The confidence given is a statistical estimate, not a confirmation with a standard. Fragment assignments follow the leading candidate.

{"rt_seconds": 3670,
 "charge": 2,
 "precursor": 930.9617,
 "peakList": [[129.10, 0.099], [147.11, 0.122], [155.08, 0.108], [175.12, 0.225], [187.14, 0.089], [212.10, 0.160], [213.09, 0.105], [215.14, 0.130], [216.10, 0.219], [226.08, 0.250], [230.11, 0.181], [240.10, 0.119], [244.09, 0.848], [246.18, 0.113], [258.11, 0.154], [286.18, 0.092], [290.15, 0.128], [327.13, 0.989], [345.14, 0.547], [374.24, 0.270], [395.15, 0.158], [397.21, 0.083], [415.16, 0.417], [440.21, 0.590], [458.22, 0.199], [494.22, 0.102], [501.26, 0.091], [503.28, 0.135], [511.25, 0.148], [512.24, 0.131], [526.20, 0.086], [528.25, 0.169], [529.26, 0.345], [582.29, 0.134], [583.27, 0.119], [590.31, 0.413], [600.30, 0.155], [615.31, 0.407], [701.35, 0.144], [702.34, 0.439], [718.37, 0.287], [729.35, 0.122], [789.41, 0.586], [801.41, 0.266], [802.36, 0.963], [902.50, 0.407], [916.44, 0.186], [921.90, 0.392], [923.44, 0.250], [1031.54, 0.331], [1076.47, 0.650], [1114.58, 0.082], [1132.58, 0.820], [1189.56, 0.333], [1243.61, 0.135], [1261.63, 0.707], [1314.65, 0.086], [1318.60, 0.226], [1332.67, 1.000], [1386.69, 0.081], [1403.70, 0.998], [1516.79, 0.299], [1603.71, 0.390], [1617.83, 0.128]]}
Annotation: [(147.11, "y1"), (246.18, "y2"), (374.24, "y4"), (503.28, "y5"), (590.31, "y6"), (718.37, "y7"), (789.41, "y8"), (902.50, "y9"), (1031.54, "y10"), (1132.58, "y11"), (1261.63, "y12"), (1332.67, "y13"), (1403.70, "y14"), (1516.79, "y15"), (1617.83, "y16"), (244.09, "b2"), (345.14, "b3"), (458.22, "b4"), (529.26, "b5"), (600.30, "b6"), (729.35, "b7"), (129.10, "y1-H2O"), (701.35, "y7-NH3"), (1114.58, "y11-H2O"), (1243.61, "y12-H2O"), (1314.65, "y13-H2O"), (226.08, "b2-H2O"), (327.13, "b3-H2O"), (440.21, "b4-H2O"), (511.25, "b5-H2O"), (512.24, "b5-NH3"), (582.29, "b6-H2O"), (583.27, "b6-NH3"), (216.10, "a2"), (501.26, "a5"), (187.14, "int. TL-CO"), (215.14, "int. TL"), (240.10, "int. EGA-H2O"), (258.11, "int. EGA"), (286.18, "int. TLA")]
Call: NETLAAETELAQSEGAVK
Probability correct: 99%
Formula: C77H129N21O32
Monoisotopic mass: 1859.9113 Da
Precursor error: -1.3 ppm
Explained intensity: 66%
Backbone bonds with an ion: 15 of 17
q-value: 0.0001

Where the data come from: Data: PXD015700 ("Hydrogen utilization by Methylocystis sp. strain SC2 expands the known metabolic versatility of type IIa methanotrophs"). The sample derives from Methylocystis hydrogenophila. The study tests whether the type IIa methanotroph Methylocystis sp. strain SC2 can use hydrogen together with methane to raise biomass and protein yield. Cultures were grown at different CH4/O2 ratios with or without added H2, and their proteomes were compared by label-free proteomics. Sample details: strain: SC2; material: cells. The proteins underwent trypsin digestion. Mass spectrometer used: Q Exactive.